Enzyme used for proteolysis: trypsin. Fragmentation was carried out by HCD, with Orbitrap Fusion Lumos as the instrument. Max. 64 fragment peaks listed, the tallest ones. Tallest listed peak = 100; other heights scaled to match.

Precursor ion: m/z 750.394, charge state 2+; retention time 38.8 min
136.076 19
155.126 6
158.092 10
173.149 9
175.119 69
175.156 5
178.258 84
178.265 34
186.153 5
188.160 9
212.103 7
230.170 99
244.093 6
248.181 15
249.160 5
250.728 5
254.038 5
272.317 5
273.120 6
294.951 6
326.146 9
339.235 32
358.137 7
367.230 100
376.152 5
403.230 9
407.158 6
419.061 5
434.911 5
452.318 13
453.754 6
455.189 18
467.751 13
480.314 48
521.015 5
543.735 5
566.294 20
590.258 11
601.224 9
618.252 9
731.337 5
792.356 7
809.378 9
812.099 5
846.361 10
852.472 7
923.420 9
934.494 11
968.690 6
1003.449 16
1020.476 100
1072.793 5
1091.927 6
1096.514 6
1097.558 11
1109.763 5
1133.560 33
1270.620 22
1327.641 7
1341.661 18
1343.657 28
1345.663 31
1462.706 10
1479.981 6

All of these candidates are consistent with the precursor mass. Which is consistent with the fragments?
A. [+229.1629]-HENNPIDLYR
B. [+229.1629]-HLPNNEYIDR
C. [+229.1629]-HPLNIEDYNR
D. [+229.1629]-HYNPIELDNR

Choose B, [+229.1629]-HLPNNEYIDR. Matched ions (b and y): 6 for A, 12 for B, 5 for C and 3 for D.

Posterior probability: 0.99
Fragment annotation: 175.119 y1 +R | 403.230 y3 +ID | 566.294 y4 +Y | 809.378 y6 +NE | 923.420 y7 +N | 1020.476 y8 +P | 1133.560 y9 +L | 367.230 b1 +[+229.1629]-H | 480.314 b2 +L | 934.494 b6 | 467.751 b6^2 | 1097.558 b7 +Y | 158.092 y1-NH3 | 273.120 y2-NH3 | 792.356 y6-NH3 | 1003.449 y8-NH3 | 339.235 a1 | 452.318 a2 | 212.103 int. PN | 244.093 int. NE | 326.146 int. PNN | 358.137 int. NNE | 407.158 int. NEY | 455.189 int. PNNE | 618.252 int. PNNEY | 731.337 int. PNNEYI | 136.076 imm(Y) | 230.170 whole tag